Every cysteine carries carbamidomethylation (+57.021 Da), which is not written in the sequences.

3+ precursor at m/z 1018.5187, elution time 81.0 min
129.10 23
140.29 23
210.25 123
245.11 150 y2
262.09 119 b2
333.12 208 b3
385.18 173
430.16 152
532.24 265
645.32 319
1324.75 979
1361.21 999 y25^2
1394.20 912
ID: M[Oxidation]NAPPVYLNPFTNRIPGSILGPEDAKPE - low

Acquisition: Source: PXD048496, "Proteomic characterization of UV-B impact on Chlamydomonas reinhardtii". Sample from Chlamydomonas reinhardtii. Experimental condition: material: cells, membrane-enriched pellet; treatment: control (UV-B blocked); time: 16 h; medium: High Salt Medium. The peptides come from proteins digested with trypsin. Note that the instrument was Q Exactive HF.